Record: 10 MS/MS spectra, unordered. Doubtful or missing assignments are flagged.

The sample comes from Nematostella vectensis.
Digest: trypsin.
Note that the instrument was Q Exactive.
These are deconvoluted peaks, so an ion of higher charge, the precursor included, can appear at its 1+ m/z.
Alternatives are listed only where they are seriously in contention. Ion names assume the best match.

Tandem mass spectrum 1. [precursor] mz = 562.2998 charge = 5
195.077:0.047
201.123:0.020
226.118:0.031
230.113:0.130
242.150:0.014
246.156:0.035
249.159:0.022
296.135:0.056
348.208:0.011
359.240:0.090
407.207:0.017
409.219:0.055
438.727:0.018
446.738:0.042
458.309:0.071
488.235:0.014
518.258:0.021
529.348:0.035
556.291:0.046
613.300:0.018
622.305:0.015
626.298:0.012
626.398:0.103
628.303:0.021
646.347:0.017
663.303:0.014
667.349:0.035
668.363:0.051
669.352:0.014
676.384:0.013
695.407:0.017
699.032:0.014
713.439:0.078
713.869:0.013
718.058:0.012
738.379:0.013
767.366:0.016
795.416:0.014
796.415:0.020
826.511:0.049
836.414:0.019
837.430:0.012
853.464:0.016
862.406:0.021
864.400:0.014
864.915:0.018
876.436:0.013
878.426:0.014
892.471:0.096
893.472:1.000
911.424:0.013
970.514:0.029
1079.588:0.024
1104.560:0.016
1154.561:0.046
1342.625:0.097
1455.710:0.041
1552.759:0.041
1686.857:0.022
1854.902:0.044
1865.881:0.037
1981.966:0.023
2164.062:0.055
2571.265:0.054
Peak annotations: 626.398 [y6], 359.240 [y3], 713.439 [y7], 458.309 [y4], 296.135 [b2], 409.219 [b3], 2164.062 [b19-H2O], 826.511 [y8], 556.291 [b4], 1865.881 [b16-NH3], 529.348 [y5], 246.156 [y2], 1981.966 [b17], 628.303 [b16+++], 864.915 [b15-NH3++], 348.208 [y7-H2O++]
Sequence: TH[Carbamidomethyl]IFTGNTDQHHIVSHVISPAVIAR
Posterior probability: 0.20
Lower-ranked matches: [Carbamidomethyl]-THIFTGNTDQHHIVSHVISPAVIAR (prob. 0.15)
Neutral mass: 2806.463 Da

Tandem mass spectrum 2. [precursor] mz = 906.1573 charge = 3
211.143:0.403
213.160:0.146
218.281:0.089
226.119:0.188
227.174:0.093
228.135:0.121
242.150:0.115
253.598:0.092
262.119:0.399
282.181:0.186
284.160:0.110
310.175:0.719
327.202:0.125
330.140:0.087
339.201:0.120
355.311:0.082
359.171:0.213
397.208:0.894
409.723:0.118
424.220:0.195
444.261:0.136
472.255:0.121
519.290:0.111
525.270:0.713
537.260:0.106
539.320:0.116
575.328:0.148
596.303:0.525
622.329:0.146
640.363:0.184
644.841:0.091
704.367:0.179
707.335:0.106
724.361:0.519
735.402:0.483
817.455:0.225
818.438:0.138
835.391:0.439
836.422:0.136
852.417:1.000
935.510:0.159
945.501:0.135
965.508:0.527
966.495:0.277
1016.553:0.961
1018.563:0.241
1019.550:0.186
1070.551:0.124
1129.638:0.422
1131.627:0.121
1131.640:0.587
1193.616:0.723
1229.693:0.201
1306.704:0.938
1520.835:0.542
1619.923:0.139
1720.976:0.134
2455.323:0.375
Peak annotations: 852.417 [y7], 1306.704 [y11], 397.208 [internal-PLAD], 1193.616 [y10], 310.175 [y2], 525.270 [y4], 1520.835 [y13], 965.508 [y8], 596.303 [y5], 724.361 [y6], 835.391 [y7-NH3], 211.143 [internal-PL], 262.119 [b2], 2455.323 [y22], 359.171 [b3], 424.220 [y3], 226.119 [internal-PQ], 282.181 [internal-PLA], 640.363 [internal-PQLTVT], 1619.923 [y14], 444.261 [a4], 1720.976 [y15], 472.255 [b4], 339.201 [internal-PQL], 539.320 [internal-PQLTV], 242.150 [internal-QL], 707.335 [y6-NH3], 227.174 [internal-IL], 644.841 [y11-H2O++]
Sequence: [Carbamyl]-AFPLADPQLTVTILDLIQQATNYK
Posterior probability: 0.85
Mods: carbamylation on the N-terminus
Explained intensity: 64%
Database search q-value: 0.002
Neutral mass: 2715.450 Da

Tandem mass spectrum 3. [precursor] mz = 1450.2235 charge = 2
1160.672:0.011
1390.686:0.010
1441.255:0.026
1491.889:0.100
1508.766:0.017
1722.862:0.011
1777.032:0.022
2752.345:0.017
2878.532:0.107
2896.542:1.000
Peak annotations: 1508.766 [y12], 2752.345 [b23], 1722.862 [y14], 1390.686 [b12]
Sequence: LDNVKDYQSIVDAEWDILYDKLDK via the M+1 peak
Posterior probability: 0.60
Neutral mass: 2898.432 Da (M+1 peak)

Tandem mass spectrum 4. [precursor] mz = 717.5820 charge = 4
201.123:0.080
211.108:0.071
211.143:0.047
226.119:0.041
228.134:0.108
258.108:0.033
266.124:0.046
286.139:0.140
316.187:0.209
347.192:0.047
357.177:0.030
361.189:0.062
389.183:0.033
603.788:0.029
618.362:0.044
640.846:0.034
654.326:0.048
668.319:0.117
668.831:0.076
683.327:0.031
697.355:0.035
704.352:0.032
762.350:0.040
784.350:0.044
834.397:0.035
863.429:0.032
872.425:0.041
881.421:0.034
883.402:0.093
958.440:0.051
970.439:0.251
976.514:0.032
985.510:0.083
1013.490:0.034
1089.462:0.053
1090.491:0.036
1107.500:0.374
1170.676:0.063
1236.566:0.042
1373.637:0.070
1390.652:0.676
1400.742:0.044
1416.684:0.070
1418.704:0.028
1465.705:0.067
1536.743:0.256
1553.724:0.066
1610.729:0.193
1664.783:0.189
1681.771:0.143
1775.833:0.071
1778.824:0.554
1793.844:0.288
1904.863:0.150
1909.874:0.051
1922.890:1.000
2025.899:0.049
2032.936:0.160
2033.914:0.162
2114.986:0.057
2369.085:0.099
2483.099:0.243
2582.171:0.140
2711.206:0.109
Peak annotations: 1390.652 [y12], 1778.824 [y16], 1107.500 [y9], 970.439 [y8], 2483.099 [y23], 1610.729 [y14], 1681.771 [y15], 2582.171 [y24], 286.139 [b3], 2711.206 [y25], 883.402 [y7], 201.123 [internal-TV], 1373.637 [y12-NH3], 1553.724 [y13], 1909.874 [y17], 958.440 [b10], 226.119 [internal-PAG], 389.183 [internal-PAGY], 603.788 [y10++]
Sequence: GVEVDGTGKDMPAGYPSVHSSNC[Carbamidomethyl]FTVR
Posterior probability: 0.75
Neutral mass: 2866.299 Da

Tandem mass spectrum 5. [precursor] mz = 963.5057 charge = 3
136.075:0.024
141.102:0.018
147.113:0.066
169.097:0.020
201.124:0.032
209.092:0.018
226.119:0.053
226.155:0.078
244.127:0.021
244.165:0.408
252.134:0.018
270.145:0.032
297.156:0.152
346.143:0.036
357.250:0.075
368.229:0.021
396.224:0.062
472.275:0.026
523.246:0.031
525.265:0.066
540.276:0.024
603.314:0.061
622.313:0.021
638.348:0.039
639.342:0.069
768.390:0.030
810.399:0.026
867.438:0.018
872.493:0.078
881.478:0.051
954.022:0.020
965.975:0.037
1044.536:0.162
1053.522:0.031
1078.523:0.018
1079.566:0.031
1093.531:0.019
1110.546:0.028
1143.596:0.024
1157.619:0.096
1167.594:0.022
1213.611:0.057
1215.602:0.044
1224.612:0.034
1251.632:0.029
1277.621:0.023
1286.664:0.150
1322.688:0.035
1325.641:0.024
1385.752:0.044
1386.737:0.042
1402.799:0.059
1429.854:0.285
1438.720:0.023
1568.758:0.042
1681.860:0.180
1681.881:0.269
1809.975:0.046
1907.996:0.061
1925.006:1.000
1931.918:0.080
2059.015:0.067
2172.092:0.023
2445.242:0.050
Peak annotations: 1681.881 [b16], 2059.015 [y18], 147.113 [y1], 1809.975 [b17], 965.975 [y17++], 270.145 [b3-H2O], 201.124 [b2], 1277.621 [y11], 2172.092 [y19], 1078.523 [y9]
Sequence: VTSVTDLLKPAQEEVAQTEKETDVEK via the M+1 peak
Posterior probability: 0.65
Neutral mass: 2887.495 Da (M+1 peak)

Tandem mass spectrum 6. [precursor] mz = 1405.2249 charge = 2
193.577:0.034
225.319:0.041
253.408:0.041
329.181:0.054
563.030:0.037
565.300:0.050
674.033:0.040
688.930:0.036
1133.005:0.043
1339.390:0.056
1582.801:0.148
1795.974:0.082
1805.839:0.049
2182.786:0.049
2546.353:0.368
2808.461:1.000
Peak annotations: 1582.801 [y15], 565.300 [y5]
Sequence: FDPLWN[Deamidated]QIIVGGIEKGESFLGFVDK
Posterior probability: 0.40
Lower-ranked matches: FDPLWNQ[Deamidated]IIVGGIEKGESFLGFVDK (prob. 0.10); FDPLWNQIIVGGIEKGESFLGFVDK via the M+1 peak (prob. 0.10)
Neutral mass: 2808.435 Da

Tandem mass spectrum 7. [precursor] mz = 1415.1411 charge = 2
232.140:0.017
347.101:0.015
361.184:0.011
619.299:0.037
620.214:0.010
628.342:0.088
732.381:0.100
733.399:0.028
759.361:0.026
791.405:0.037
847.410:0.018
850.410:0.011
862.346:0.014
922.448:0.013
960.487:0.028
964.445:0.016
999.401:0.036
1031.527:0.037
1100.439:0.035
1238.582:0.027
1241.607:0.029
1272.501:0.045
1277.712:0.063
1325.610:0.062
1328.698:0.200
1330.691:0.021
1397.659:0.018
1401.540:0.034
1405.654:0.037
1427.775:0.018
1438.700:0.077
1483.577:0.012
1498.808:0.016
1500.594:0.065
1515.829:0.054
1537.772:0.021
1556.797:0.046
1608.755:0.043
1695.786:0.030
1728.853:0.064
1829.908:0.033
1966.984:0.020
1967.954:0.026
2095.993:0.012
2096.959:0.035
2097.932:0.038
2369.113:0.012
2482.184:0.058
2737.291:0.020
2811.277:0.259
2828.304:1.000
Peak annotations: 2828.304 [p], 1328.698 [y13], 732.381 [y7], 1500.594 [b13], 1728.853 [y17], 1325.610 [y25-H2O++], 2482.184 [y23], 1556.797 [y15], 1272.501 [b11], 1405.654 [p-H2O++], 1031.527 [y10], 619.299 [y6], 999.401 [b8], 1100.439 [b9], 2096.959 [b19], 1401.540 [b12], 1829.908 [y18], 1241.607 [y23++], 960.487 [y9], 1966.984 [y19], 1427.775 [y14], 847.410 [y8], 232.140 [y2], 347.101 [b3], 862.346 [b7], 2369.113 [y22], 2095.993 [y20], 620.214 [b5]
Sequence: C[Carbamidomethyl]ADLC[Carbamidomethyl]IEHTGDEVPSLALDIGC[Carbamidomethyl]AVGR via the M+1 peak
Posterior probability: 0.90
Mods: carbamidomethylation on C1, carbamidomethylation on C5 and carbamidomethylation on C22
Explained intensity: 69%
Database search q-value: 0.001
Neutral mass: 2828.268 Da (M+1 peak)

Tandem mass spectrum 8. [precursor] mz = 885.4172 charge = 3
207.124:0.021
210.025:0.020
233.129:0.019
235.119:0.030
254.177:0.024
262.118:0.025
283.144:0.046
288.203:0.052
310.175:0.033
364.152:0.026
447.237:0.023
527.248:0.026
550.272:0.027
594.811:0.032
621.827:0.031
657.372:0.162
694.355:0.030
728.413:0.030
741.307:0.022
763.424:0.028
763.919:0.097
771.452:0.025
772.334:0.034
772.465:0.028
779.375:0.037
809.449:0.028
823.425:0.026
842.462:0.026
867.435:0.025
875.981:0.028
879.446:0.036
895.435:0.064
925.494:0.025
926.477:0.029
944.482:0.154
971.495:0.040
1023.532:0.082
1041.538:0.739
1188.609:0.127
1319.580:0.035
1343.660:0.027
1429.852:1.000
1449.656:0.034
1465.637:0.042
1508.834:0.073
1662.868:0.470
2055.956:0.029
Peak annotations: 1041.538 [y9], 657.372 [y5], 944.482 [y8], 1188.609 [y10], 1023.532 [y9-H2O], 283.144 [a2], 1465.637 [b12], 310.175 [y2], 594.811 [y10++], 728.413 [y6], 926.477 [y8-H2O], 262.118 [internal-GGF], 447.237 [y3]
Sequence: YFKPYDDFQGGFFPSEAPLHYK via the M+1 peak
Posterior probability: 0.90
Mods: none
Explained intensity: 37%
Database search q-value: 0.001
Neutral mass: 2653.230 Da (M+1 peak)

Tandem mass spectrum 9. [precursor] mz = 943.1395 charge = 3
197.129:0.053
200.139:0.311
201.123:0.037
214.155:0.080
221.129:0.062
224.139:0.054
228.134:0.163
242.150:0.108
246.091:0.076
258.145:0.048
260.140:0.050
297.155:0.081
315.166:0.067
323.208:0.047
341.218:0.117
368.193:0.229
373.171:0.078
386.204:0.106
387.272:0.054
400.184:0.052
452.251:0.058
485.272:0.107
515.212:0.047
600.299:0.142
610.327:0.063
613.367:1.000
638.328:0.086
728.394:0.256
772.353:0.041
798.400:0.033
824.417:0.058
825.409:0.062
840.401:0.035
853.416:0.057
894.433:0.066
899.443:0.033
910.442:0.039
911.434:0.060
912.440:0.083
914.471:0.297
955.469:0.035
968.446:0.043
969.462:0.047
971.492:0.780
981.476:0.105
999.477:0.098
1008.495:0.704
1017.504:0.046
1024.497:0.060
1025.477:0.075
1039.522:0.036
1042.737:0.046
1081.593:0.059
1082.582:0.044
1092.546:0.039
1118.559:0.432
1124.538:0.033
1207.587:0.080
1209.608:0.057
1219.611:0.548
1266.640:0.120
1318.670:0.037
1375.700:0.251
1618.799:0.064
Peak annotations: 613.367 [y5], 971.492 [y8], 1219.611 [y10], 1118.559 [y9], 200.139 [a2], 914.471 [y7], 728.394 [y6], 1375.700 [y12], 368.193 [b4-H2O], 228.134 [b2], 600.299 [b6], 1266.640 [b13], 485.272 [b5], 386.204 [b4], 999.477 [b10], 912.440 [b9], 297.155 [b3-H2O], 373.171 [internal-SAVD], 315.166 [b3], 894.433 [b9-H2O], 1618.799 [y14], 1209.608 [b12], 387.272 [y3], 400.184 [internal-PSQS], 258.145 [internal-SAV], 1318.670 [y11], 201.123 [internal-IS]
Sequence: [Carbamidomethyl]-GISAVDPSQSPLGWGVTFGWDPELVR
Posterior probability: 0.70
Neutral mass: 2826.397 Da

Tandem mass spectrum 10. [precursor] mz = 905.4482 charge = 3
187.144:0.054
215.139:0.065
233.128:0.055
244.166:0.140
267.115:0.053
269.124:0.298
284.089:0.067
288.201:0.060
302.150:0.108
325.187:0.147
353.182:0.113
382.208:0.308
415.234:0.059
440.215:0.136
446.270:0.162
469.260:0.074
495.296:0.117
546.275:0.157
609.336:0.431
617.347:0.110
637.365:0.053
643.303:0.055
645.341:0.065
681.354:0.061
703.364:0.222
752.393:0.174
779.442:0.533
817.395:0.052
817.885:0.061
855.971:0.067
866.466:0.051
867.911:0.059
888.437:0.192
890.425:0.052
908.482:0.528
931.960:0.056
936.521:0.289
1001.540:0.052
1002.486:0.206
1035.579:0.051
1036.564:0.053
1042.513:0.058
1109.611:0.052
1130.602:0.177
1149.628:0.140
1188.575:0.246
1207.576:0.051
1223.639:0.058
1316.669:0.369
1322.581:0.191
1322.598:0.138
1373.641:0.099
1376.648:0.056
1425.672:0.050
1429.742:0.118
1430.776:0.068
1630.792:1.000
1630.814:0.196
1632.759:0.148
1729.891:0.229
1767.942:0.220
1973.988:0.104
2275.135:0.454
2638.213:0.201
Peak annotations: 1630.792 [y14], 2275.135 [y20], 546.275 [internal-PGFIM], 325.187 [a4], 440.215 [b5], 353.182 [b4], 302.150 [internal-PGF], 1973.988 [y17], 645.341 [internal-PGFIMV], 681.354 [y11++], 415.234 [internal-PGFI], 187.144 [y3++]
Sequence: VN[Ammonia-loss]GVSPGFIMVPGDWSEEKEAEILK
Posterior probability: 0.35
Neutral mass: 2713.323 Da